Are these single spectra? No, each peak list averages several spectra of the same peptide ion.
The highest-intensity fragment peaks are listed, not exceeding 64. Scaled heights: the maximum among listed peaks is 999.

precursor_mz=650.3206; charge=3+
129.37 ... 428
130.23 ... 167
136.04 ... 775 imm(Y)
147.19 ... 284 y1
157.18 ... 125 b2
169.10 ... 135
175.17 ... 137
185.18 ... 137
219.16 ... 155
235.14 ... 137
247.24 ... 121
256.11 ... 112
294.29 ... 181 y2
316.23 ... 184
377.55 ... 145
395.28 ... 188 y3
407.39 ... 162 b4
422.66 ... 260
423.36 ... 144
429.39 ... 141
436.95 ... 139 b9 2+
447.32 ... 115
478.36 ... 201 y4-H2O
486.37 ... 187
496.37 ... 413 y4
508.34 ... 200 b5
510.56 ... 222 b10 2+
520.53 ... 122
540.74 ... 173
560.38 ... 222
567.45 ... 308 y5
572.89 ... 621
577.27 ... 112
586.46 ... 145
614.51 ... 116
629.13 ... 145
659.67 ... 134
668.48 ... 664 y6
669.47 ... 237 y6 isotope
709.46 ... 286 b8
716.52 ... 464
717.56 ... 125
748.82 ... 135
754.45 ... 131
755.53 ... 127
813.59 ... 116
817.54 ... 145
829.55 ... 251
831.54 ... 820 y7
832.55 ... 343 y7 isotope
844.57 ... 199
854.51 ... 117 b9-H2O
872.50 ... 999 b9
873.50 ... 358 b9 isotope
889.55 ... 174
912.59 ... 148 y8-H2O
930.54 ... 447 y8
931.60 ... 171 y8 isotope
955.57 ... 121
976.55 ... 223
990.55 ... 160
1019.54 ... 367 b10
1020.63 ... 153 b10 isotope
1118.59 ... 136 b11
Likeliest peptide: GVLHTSGGYM[+15.9949]VYTATTFK
Match probability: 99%
Order taken from the database: G1-V2, L3-H4, S6-G8

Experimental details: Derived from Zea mays. Fragmentation method: HCD. The fragment scans are low resolution (about ±0.5 m/z).